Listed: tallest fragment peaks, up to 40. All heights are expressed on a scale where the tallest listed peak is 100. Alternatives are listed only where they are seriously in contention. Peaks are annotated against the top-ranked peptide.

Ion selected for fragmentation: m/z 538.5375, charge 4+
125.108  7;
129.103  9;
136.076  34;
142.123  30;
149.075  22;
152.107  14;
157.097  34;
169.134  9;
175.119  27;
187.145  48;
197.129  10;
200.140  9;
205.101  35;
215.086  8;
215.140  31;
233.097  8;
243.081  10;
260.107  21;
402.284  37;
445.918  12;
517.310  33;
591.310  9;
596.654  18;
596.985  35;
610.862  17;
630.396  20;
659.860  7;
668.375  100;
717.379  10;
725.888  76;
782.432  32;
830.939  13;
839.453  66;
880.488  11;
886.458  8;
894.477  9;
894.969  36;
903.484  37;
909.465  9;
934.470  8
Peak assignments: 175.119 (y1 +R), 402.284 (y3 +KV), 517.310 (y4 +D), 630.396 (y5 +L), 880.488 (y7 +SY), 610.862 (y10++ +RLA), 668.375 (y11++ +D), 445.918 (y11+++), 725.888 (y12++ +N(+0.98)), 782.432 (y13++ +L), 839.453 (y14++ +N), 903.484 (y15++ +Q), 215.140 (b2 +IT), 659.860 (y11-NH3++), 717.379 (y12-NH3++), 830.939 (y14-NH3++), 894.477 (y15-H2O++), 894.969 (y15-NH3++), 197.129 (b2-H2O), 187.145 (a2), 205.101 (internal-TM-CO), 215.086 (internal-TM-H2O), 233.097 (internal-TM), 260.107 (internal-MQ), 136.076 (immonium Y)
Assignment: ITMQNLN(+0.98)DRLASYLDKVR (about even); or LTMQNLN(+0.98)DRLASYLDKVR (about even)
The sequence fits with Ile and with Leu.

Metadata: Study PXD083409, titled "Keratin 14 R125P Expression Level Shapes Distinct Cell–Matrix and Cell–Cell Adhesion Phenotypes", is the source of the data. The sample under study is from Homo sapiens. Sample details: material: integrin adhesion complexes from keratinocytes; time: 72 h culture; extract: DTBP-crosslinked integrin adhesion complex isolation, in-gel trypsin digestion. Cleaved with trypsin. Instrument | Q Exactive HF.